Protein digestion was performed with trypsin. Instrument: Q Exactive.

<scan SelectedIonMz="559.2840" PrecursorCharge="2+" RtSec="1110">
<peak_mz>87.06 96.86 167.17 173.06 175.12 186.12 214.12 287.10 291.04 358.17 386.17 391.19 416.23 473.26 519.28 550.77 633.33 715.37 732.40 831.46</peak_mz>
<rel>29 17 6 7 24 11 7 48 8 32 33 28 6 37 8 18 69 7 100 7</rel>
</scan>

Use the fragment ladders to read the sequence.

With m/z 559.2840 and charge 2+, the precursor has a neutral mass of 1116.553 Da.

y series, read from the C-terminus, beginning at water plus a proton (19.018):
y1 175.12: +156.10 = R
y3 391.19: +216.07 = a mass that would fit D + T, or E + S
y4 519.28: +128.09 = K
y5 633.33: +114.05 = N
y6 732.40: +99.07 = V
y7 831.46: +99.06 = V
Intact peptide (MH+) less the final y ion: 286.10 = a gap that this step does not resolve

b ladder (N-terminus first), start = proton (1.007):
b2 173.06: +172.05 = a mass that would fit D + G
b3 287.10: +114.04 = N
b4 386.17: +99.07 = V

Partial sequence: [172.05]NVVNK[216.07]R.

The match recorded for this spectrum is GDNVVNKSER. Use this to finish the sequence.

172.05 = GD (calculated 172.048)
216.07 = SE (calculated 216.075)
Whole peptide: calculated 1116.552 Da, measured 1116.553.

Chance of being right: 99%
Peak annotations: 732.40 [y(6)], 633.33 [y(5)], 287.10 [b(3)], 473.26 [y(8)^2+], 386.17 [b(4)], 358.17 [a(4)], 87.06 [imm. N], 391.19 [y(3)], 175.12 [y(1)], 550.77 [precursor-NH3^2+], 186.12 [int NV-CO], 519.28 [y(4)], 715.37 [y(6)-NH3], 831.46 [y(7)], 173.06 [b(2)], 214.12 [int NV], 416.23 [y(7)^2+]